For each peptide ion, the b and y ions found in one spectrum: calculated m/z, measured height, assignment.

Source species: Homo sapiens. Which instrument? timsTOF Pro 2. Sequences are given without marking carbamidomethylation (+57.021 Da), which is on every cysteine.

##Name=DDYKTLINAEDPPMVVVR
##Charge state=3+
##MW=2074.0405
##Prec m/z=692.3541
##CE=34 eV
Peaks
mz:373.256 int:32.6 y3+
mz:394.124 int:53.5 b3+
mz:399.239 int:100.0 y7++
mz:425.221 int:62.8 b7++
mz:472.324 int:32.6 y4+
mz:482.243 int:41.9 b8++
mz:517.761 int:43.0 b9++
mz:522.219 int:24.4 b4+
mz:603.365 int:47.7 y5+
mz:623.267 int:69.8 b5+
mz:700.417 int:97.7 y6+
mz:736.351 int:51.2 b6+
mz:797.470 int:86.0 y7+
mz:802.369 int:55.8 b14++
mz:849.435 int:24.4 b7+
mz:912.497 int:15.1 y8+
mz:963.478 int:17.4 b8+
mz:1034.515 int:11.6 b9+
mz:1041.540 int:77.9 y9+
mz:1112.577 int:11.6 y10+
mz:1226.620 int:34.9 y11+
mz:1278.585 int:23.3 b11+
mz:1603.731 int:12.8 b14+

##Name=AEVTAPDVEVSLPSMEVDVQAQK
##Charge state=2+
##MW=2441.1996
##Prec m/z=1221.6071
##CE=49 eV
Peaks
mz:346.208 int:39.7 y3+
mz:401.203 int:55.6 b4+
mz:472.240 int:77.8 b5+
mz:474.267 int:100.0 y4+
mz:569.293 int:96.8 b6+
mz:573.336 int:60.3 y5+
mz:688.362 int:17.5 y6+
mz:912.431 int:17.5 b9+
mz:916.473 int:66.7 y8+
mz:1011.499 int:34.9 b10+
mz:1211.615 int:41.3 b12+
mz:1231.599 int:96.8 y11+
mz:1431.715 int:71.4 y13+
mz:1526.741 int:17.5 b15+

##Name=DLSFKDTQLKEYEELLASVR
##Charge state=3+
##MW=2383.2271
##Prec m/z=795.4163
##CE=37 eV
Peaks
mz:274.187 int:71.4 y2+
mz:316.150 int:46.1 b3+
mz:361.219 int:16.5 y3+
mz:432.257 int:12.1 y4+
mz:524.769 int:37.4 b9++
mz:545.341 int:100.0 y5+
mz:588.817 int:59.3 b10++
mz:653.338 int:40.6 b11++
mz:658.425 int:50.5 y6+
mz:668.859 int:26.4 y11++
mz:706.341 int:47.2 b6+
mz:734.870 int:48.3 b12++
mz:787.467 int:25.3 y7+
mz:839.954 int:54.9 y14++
mz:897.468 int:31.9 y15++
mz:916.510 int:13.2 y8+
mz:935.447 int:11.0 b8+
mz:961.515 int:41.7 y16++
mz:1035.049 int:60.4 y17++
mz:1048.531 int:11.0 b9+
mz:1056.031 int:47.2 b18++
mz:1078.565 int:22.0 y18++
mz:1079.573 int:11.0 y9+
mz:1208.616 int:23.1 y10+
mz:1336.711 int:26.4 y11+

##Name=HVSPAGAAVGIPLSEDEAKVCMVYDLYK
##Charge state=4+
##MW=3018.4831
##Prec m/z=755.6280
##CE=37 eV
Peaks
mz:324.167 int:71.3 b3+
mz:346.180 int:67.0 b8++
mz:423.260 int:13.8 y3+
mz:424.225 int:100.0 b10++
mz:549.278 int:38.3 b6+
mz:620.315 int:57.5 b7+
mz:691.352 int:39.4 b8+
mz:701.350 int:55.3 y5+
mz:847.442 int:53.2 b10+
mz:931.459 int:37.2 y7+
mz:960.526 int:11.7 b11+
mz:1030.489 int:70.2 y17++
mz:1091.490 int:42.6 y8+
mz:1115.542 int:35.1 y19++

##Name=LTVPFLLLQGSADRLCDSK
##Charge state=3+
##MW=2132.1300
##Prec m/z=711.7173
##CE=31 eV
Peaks
mz:234.145 int:42.7 y2+
mz:554.756 int:64.7 y10++
mz:558.329 int:32.3 b5+
mz:618.786 int:88.2 y11++
mz:675.328 int:67.6 y12++
mz:731.870 int:52.9 y13++
mz:778.388 int:58.8 y6+
mz:788.412 int:32.3 y14++
mz:861.946 int:33.8 y15++
mz:893.415 int:94.1 y7+
mz:910.472 int:50.0 y16++
mz:960.006 int:100.0 y17++
mz:1236.564 int:36.8 y11+
mz:1349.648 int:64.7 y12+

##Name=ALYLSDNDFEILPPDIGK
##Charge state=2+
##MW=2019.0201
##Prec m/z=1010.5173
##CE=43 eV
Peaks
mz:204.134 int:14.6 y2+
mz:317.218 int:10.3 y3+
mz:348.192 int:9.3 b3+
mz:461.276 int:17.6 b4+
mz:529.298 int:6.8 y5+
mz:548.308 int:3.5 b5+
mz:626.351 int:100.0 y6+
mz:663.335 int:3.6 b6+
mz:739.435 int:11.4 y7+
mz:852.519 int:3.8 y8+
mz:892.405 int:4.1 b8+
mz:981.562 int:9.5 y9+
mz:1039.473 int:2.3 b9+
mz:1128.630 int:3.6 y10+
mz:1168.516 int:4.5 b10+
mz:1243.657 int:5.3 y11+
mz:1281.600 int:12.4 b11+
mz:1357.700 int:7.8 y12+
mz:1394.684 int:1.7 b12+
mz:1472.727 int:2.2 y13+
mz:1559.759 int:4.0 y14+
mz:1672.843 int:4.6 y15+

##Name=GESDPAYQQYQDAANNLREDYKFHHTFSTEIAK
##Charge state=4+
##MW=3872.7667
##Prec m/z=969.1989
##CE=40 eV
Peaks
mz:486.183 int:25.5 b5+
mz:557.220 int:23.4 b6+
mz:720.284 int:25.5 b7+
mz:848.342 int:48.9 b8+
mz:976.401 int:31.9 b9+
mz:1139.464 int:100.0 b10+
mz:1211.101 int:91.5 y20++
mz:1317.659 int:53.2 y11+

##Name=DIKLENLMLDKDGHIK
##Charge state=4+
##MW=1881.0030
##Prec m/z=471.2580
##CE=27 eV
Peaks
mz:357.213 int:19.1 b3+
mz:406.717 int:38.2 y7++
mz:454.277 int:41.2 y4+
mz:463.259 int:60.3 y8++
mz:470.297 int:44.1 b4+
mz:528.779 int:39.7 y9++
mz:569.304 int:19.1 y5+
mz:706.864 int:16.2 y12++
mz:713.383 int:100.0 b6+
mz:812.426 int:39.7 y7+
mz:826.467 int:79.4 b7+
mz:925.510 int:70.6 y8+